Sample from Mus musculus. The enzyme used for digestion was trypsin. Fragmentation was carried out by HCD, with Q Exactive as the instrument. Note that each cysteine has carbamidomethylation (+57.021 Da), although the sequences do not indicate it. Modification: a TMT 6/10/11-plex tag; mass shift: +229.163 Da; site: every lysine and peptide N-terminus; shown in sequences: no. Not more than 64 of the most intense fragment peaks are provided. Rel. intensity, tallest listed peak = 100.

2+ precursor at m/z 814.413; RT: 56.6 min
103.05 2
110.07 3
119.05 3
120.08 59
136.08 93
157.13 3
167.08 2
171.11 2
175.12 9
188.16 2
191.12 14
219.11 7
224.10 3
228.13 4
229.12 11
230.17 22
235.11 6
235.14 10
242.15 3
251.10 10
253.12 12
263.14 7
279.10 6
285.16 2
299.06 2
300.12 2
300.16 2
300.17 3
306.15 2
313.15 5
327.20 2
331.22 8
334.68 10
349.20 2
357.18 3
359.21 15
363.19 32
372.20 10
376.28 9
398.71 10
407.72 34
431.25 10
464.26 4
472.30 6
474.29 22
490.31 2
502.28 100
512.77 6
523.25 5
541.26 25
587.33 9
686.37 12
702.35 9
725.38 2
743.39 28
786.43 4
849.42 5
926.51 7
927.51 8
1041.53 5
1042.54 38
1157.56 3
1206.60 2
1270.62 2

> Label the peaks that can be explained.
  253.12 y2 +FS
  431.25 b3 +GSG
  502.28 b4 +A
  686.37 b6 +PS
  743.39 b7 +G
  927.51 b9 +AL
  1042.54 b10 +D
  235.11 y2-H2O
  306.15 y3-H2O
  725.38 b7-H2O
  474.29 a4
  171.11 VA internal
  191.12 AF-CO internal
  219.11 AF internal
  229.12 LD internal
  235.14 YV-CO internal
  242.15 GAL internal
  251.10 DY-CO internal
  263.14 YV internal
  279.10 DY internal
  300.16 ALD internal
  313.15 SGAP internal
  357.18 GALD internal
  541.26 PSGALD internal
  120.08 imm. F
  136.08 imm. Y
  230.17 tag ion

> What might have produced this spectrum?
1. GSGAPSGALDYVAFS (prob. 99%)

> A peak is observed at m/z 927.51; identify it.
What appears at m/z 927.51 is b9, namely the first 9 residues (GSGAPSGAL), charge 1+.

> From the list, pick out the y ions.
y2.

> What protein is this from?
Alpha-actinin-3 (Actn3, O88990), residues 877 to 891.